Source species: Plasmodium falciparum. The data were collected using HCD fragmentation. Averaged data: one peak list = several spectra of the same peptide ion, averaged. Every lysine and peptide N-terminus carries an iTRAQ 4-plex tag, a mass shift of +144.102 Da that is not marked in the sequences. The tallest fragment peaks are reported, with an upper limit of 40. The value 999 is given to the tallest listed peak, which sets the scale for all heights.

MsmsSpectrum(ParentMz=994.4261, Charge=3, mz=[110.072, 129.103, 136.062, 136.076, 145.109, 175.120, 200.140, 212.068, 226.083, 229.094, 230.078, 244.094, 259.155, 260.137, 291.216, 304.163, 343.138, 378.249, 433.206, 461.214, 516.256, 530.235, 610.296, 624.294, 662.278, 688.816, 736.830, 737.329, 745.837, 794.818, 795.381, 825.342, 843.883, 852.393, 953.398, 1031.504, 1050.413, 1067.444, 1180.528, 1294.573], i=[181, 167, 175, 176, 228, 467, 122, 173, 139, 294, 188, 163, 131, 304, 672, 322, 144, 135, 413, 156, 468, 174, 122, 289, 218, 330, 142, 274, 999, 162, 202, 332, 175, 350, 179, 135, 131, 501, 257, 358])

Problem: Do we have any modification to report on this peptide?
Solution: Reportable modification: yes; phosphorylation on S4.

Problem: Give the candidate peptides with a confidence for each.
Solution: DSNS(+79.97)NKDSEENVNLNQYNDEER
Certainty: strong, 90%
Could also be: DS(+79.97)NSNKDSEENVNLNQYNDEER (very weak, 5%)
The doubt is over which residue is modified.

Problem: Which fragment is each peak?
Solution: b11-H3PO4++ = 745.84 | y8 = 1067.44 | b7-H3PO4++ = 516.26 | y1 = 175.12 | y3 = 433.21 | y10 = 1294.57 | b13-H3PO4++ = 852.39 | y6 = 825.34 | b10-H3PO4++ = 688.82 | y2 = 304.16 | b1 = 260.14 | b9-H3PO4++ = 624.29 | y9 = 1180.53 | cleaved tag = 145.11 | y5 = 662.28 | int. ND = 230.08 | y7 = 953.40 | Imm-Y = 136.08 | b4-H3PO4 = 530.24 | int. EN = 244.09 | b11++ = 794.82 | b3 = 461.21 | int. EN-H2O = 226.08 | b7-H3PO4 = 1031.50 | y8-NH3 = 1050.41